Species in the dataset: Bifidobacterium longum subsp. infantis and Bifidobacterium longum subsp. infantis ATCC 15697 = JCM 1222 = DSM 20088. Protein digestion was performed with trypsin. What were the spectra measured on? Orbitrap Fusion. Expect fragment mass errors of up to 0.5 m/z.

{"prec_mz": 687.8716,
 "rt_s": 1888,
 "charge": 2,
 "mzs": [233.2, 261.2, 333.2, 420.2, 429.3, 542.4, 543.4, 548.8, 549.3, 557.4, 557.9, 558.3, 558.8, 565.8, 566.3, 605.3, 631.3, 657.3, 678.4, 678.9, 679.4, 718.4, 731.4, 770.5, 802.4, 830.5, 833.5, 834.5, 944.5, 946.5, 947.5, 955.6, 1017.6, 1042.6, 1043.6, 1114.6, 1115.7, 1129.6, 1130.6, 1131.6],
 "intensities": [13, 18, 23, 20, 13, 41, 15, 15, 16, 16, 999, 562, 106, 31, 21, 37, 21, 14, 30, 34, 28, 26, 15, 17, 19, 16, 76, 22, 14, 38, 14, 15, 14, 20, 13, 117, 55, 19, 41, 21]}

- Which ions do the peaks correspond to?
  333.2 y3+, 420.2 y4+, 605.3 y6+, 718.4 y7+, 833.5 y8+, 946.5 y9+, 1114.6 y11+, 557.9 y11++, 631.3 y12++, 542.4 b5+, 770.5 b7+, 955.6 b9+, 1042.6 b10+, 678.9 p-H2O++, 543.4 b5+ isotope, 834.5 y8+ isotope, 947.5 y9+ isotope, 1043.6 b10+ isotope, 1115.7 y11+ isotope

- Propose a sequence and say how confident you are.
  LFPAIDINASGTR
Assignment confidence: high

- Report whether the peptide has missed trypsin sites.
  None present.

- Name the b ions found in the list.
  b5, b7, b9 and b10.

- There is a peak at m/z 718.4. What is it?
  m/z 718.4, ion y7+, the last 7 residues (INASGTR), charge 1+.

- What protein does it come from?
  Transcription termination factor Rho (rho, B7GTV2, Bifidobacterium longum), residues 614 to 626.